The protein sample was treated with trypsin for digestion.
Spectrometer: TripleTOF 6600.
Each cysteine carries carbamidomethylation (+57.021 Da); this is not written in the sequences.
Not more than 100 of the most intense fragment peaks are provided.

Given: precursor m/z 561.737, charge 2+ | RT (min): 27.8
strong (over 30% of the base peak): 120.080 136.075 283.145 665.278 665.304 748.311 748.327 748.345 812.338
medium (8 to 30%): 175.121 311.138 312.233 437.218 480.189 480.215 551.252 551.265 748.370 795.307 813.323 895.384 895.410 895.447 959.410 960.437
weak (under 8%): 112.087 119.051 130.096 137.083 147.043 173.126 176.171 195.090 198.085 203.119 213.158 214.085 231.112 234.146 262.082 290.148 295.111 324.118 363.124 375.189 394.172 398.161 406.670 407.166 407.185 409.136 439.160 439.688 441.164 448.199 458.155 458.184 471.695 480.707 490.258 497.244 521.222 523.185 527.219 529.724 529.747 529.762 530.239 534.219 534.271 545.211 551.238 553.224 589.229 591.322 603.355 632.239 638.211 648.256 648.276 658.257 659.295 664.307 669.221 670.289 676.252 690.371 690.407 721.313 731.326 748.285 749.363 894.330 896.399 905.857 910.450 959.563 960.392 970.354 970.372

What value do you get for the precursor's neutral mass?
The neutral mass is 1121.459 Da, from (m/z − 1.00728) × 2.

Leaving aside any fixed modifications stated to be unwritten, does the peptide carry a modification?
Yes, this peptide has oxidation on M3.

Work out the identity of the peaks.
175.12 y1 +R | 290.15 y2 +D | 437.22 y3 +F | 551.25 y4 +N | 665.30 y5 +N | 812.34 y6 +M[+15.9949] | 406.67 y6^2 | 959.41 y7 +F | 480.22 y7^2 | 311.14 b2 +YF | 458.18 b3 +M[+15.9949] | 534.22 y4-NH3 | 648.28 y5-NH3 | 748.35 y6-CH4SO | 795.31 y6-NH3 | 398.16 y6-NH3^2 | 895.41 y7-CH4SO | 471.70 y7-NH3^2 | 394.17 b3-CH4SO | 669.22 b5-NH3 | 283.15 a2 | 529.75 precursor-CH4SO^2 | 553.22 precursor-NH3^2 | 295.11 int(FM[+15.9949]) | 112.09 immonium R-NH3 | 120.08 immonium F | 136.08 immonium Y | 407.17 y6^2+i | 896.40 y7-CH4SO+i

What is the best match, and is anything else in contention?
{"YFM[+15.9949]NNFDR": "99%"}

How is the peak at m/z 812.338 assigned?
It is y6 at m/z 812.338: the last 6 residues (MNNFDR), charge 1+.

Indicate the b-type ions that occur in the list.
b2 and b3.